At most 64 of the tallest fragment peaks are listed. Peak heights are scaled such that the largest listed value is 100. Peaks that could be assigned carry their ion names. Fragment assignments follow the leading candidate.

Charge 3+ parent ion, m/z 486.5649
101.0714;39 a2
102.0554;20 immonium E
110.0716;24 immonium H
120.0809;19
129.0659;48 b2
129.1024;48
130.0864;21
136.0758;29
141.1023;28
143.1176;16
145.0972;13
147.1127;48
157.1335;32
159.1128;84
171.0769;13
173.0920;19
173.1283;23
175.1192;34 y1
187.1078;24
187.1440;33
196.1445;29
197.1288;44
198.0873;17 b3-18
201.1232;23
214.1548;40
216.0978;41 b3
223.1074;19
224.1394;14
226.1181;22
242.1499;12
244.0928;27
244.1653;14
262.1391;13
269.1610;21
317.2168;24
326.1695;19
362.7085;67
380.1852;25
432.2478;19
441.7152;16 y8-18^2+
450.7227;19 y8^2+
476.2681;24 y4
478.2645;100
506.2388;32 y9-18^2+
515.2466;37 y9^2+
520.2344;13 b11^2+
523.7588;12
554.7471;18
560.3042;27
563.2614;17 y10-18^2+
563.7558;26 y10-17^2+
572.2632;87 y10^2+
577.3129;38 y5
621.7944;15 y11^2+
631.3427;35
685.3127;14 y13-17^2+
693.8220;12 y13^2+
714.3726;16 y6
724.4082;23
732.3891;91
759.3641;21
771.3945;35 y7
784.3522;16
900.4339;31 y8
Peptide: AGSVNEEGHTGLMR - 99%
Modifications: none
Precursor mass error: -0.0 ppm
Intensity explained: 35%
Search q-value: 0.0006
Protein: Ankyrin repeat protein 1 (GL50803_009030, A8BXV9)
Position in protein: 30-43
Cleavage: one end was not made by the enzyme
Stretches of unproven order: L12-M13

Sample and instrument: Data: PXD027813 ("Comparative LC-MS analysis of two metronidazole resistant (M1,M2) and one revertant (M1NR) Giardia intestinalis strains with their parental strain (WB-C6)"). The biological source of the sample is Giardia lamblia ATCC 50803. Conditions of this sample: material: trophozoite cells; medium: TYI-S-33; strain: WB-C6; genotype: parental, metronidazole sensitive. Proteins were proteolysed with trypsin. Run on Q Exactive Plus, fragmented with HCD.